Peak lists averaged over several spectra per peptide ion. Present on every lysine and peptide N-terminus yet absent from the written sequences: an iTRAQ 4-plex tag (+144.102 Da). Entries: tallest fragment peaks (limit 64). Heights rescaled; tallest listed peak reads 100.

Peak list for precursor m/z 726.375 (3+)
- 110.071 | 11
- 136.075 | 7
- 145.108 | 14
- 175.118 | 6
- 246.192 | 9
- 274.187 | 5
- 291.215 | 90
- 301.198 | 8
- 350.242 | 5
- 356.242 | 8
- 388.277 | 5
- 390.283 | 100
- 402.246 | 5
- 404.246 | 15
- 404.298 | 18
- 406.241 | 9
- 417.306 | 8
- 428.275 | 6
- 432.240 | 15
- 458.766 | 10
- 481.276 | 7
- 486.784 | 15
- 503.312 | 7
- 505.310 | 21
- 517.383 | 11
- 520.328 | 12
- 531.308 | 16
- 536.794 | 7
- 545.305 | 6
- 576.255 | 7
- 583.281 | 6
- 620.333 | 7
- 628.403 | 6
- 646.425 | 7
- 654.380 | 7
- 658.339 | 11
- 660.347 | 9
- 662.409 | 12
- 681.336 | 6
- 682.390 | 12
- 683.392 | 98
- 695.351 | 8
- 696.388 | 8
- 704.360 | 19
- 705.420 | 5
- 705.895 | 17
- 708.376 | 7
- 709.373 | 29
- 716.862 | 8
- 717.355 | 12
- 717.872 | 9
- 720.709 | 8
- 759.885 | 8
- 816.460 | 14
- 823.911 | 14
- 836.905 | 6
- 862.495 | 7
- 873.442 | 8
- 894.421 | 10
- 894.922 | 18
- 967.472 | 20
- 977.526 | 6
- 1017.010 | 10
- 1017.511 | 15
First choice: VGMVETNSQDRPVDDVK
Conf.: 99%
PTMs: only the fixed ones; Share of listed intensity explained: 46%; Backbone bonds with an ion: 11 of 16
Interpreted peaks: 145.108 intact tag; 274.187 y1-NH3; 291.215 y1; 301.198 b2; 390.283 y2; 404.246 a3; 432.240 b3; 486.784 y7++; 503.312 a4; 505.310 y3; 531.308 b4; 620.333 y4; 660.347 b5; 681.336 b11++; 816.460 y6; 823.911 y13++; 836.905 b14++; 873.442 y14++; 894.421 b15++; 894.922 b15++ 13C; 967.472 y16++

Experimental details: Biological source: Plasmodium falciparum. Dissociation method: HCD.